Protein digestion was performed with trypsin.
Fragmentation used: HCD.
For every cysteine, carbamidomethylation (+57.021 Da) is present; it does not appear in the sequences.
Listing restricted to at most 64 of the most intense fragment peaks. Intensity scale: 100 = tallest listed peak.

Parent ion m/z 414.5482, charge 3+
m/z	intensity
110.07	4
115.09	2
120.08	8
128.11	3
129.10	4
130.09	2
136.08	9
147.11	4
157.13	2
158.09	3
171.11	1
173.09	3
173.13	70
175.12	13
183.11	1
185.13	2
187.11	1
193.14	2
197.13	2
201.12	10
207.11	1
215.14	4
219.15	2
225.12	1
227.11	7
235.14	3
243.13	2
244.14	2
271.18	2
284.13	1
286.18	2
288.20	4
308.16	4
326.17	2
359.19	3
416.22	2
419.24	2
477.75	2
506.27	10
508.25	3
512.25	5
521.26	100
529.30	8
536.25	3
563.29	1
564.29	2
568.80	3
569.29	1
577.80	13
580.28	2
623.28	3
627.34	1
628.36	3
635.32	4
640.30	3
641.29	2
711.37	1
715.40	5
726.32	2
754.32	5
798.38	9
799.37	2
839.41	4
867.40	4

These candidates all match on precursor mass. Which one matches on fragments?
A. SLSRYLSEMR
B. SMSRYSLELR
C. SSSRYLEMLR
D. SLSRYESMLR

The answer is SLSRYESMLR, option D. Match counts for b and y ions: 7 for A, 3 for B, 4 for C and 10 for D.

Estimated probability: 0.99
Ions assigned: 175.12 = y1, 288.20 = y2, 419.24 = y3, 506.27 = y4, 635.32 = y5, 798.38 = y6, 477.75 = y7++, 521.26 = y8++, 577.80 = y9++, 201.12 = b2, 158.09 = y1-NH3, 271.18 = y2-NH3, 512.25 = y8-H2O++, 568.80 = y9-H2O++, 569.29 = y9-NH3++, 183.11 = b2-H2O, 173.13 = a2, 244.14 = int SR, 536.25 = int SRYE, 136.08 = Imm-Y